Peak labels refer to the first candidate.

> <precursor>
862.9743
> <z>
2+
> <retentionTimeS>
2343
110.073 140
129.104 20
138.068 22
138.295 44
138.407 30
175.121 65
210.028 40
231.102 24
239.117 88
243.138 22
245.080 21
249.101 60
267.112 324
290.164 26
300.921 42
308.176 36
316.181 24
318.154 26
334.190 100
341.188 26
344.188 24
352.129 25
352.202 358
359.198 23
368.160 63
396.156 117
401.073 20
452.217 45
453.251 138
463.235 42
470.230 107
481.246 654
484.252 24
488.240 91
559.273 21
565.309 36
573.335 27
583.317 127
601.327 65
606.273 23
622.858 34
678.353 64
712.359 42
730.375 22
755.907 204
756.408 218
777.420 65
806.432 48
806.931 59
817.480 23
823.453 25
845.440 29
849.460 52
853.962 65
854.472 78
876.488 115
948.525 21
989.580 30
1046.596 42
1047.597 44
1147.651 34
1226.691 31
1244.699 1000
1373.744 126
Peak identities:
y12 1244.699
b4 481.246
b3 352.202
internal HE 267.112
y14²⁺ 13C 756.408
y14²⁺ 755.907
imm. H 110.073
a4 453.251
y13 1373.744
y8 876.488
b3-H2O 334.190
internal TH 239.117
p-NH3²⁺ 854.472
p-H2O²⁺ 853.962
y1 175.121
y7 777.420
y6 678.353
internal THE 368.160
internal HE-H2O 249.101
y15²⁺ 13C 806.931
b8 849.460
y15²⁺ 806.432
b10 1047.597
b4-H2O 463.235
y10 1046.596
y12²⁺ 622.858
y11 1147.651
y12-H2O 1226.691
y9 989.580
b9 948.525
Possible identities:
#1 LTHEPTGIVVSSTVER 0.99
Molecular formula: C74H125N21O26 | Theoretical neutral mass: 1723.9105 Da | Precursor error: +13.7 ppm | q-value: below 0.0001

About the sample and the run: Conditions of this sample: material: bacterial cells; medium: meat simulation medium; time: exponential growth phase. Proteolysis: trypsin. Mass spectrometer: Q Exactive HF-X. Fragmentation method: HCD.